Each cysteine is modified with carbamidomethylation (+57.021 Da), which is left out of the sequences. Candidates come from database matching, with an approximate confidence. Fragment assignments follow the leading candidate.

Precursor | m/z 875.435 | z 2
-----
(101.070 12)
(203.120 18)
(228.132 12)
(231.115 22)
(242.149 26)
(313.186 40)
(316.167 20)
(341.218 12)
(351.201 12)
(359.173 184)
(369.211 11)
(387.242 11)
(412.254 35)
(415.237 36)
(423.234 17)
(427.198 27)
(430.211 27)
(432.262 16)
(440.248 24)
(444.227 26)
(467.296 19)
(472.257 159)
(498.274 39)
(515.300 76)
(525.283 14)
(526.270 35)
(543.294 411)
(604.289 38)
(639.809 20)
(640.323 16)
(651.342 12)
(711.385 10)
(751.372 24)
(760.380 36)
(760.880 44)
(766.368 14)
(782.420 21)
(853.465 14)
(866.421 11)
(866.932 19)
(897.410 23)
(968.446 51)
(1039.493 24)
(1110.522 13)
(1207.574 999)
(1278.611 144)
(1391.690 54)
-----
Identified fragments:
y3	423.234
y5	651.342
y6	766.368
y7	897.410
y8	968.446
y9	1039.493
y10	1110.522
y11	1207.574
y11^2	604.289
y12	1278.611
y12^2	639.809
y13	1391.690
y14^2	760.380
b2	231.115
b3	359.173
b4	472.257
b5	543.294
b7	711.385
b8	782.420
b9	853.465
y14-18^2	751.372
b5-18	525.283
b5-17	526.270
a2	203.120
a5	515.300
parent-18^2	866.421
int(VQ)	228.132
int(QL)	242.149
int(QLA)	313.186
int(VQL)	341.218
int(VQLA)	412.254
Imm-Q	101.070
y14^2 isotope	760.880
Peptide call: MVQLAPAAAMDEVTFR, 0.99
Mods: none
Molecular formula: C76H124N20O23S2
Neutral mass: 1748.855 Da

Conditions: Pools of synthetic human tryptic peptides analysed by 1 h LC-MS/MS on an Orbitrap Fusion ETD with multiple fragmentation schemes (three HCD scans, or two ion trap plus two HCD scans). Sample conditions: run type: standard. Ions fragmented via HCD. No biological sample was used; the peptides were synthesised.